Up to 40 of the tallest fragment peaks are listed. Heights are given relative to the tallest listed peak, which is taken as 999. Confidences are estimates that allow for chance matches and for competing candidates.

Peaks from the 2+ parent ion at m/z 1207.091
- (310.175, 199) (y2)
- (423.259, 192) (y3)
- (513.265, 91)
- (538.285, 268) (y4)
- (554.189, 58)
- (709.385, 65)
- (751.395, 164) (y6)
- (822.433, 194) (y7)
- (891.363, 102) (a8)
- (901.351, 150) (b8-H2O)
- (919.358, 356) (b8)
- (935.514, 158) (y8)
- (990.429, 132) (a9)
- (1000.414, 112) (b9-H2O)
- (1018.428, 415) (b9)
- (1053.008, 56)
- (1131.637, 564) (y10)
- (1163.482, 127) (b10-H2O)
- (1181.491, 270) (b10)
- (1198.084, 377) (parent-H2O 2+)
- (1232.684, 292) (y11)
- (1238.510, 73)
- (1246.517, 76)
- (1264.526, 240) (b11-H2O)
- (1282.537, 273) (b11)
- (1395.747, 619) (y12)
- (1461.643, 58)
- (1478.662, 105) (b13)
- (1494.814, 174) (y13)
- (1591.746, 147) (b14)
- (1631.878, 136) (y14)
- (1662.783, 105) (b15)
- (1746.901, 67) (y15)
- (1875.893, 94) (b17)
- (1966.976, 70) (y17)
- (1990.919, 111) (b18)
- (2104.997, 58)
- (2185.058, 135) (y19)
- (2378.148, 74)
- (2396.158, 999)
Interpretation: EVSMGYDHVYTPVLANVDLYK (prob. 99%)
Monoisotopic mass: 2412.1671 Da | Share of listed intensity explained: 80% | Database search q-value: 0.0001 | From protein: Threonine--tRNA ligase (thrS, P67584) | Protein's organism: Staphylococcus aureus | Measured neutral mass: 2412.167 Da

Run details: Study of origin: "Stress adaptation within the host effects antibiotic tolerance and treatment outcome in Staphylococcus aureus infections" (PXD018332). The sample derives from Staphylococcus aureus. Sample details: extract: insoluble protein fraction, trypsin digest. Protease used: trypsin. Acquisition was done on Q Exactive.